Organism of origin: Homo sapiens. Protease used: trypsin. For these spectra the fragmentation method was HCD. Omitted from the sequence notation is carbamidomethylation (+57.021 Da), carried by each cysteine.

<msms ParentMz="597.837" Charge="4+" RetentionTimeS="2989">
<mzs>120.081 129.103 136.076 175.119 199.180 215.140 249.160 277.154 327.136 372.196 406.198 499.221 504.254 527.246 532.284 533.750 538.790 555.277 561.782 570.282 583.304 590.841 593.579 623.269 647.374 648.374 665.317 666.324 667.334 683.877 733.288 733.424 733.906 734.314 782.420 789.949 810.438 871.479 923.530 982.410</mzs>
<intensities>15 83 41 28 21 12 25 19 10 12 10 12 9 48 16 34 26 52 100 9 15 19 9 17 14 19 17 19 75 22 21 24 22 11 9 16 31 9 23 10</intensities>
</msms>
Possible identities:
1. KYLELYIVADHTLFLTRHR [probable, 90%]
PTMs: none | Chemical formula: C112H174N30O28 | Monoisotopic mass: 2387.3114 Da | Bond coverage: 6 of 18 | Protein: Disintegrin and metalloproteinase domain-containing protein 33 (ADAM33, Q9BZ11) | Protein positions: 210-228 | Taxon: Homo sapiens | Neutral mass: 2387.319 Da | Order not shown by the fragments: K1-L5, A9-D10, H11-H18
Ion assignments:
mz,ion
136.076,immonium Y
810.438,b6
175.119,y1
923.530,b7
683.877,y11 2+
590.841,y9 2+
789.949,y13 2+
120.081,immonium F
647.374,b5
406.198,int. YLE
871.479,y14 2+
593.579,prec-NH3 4+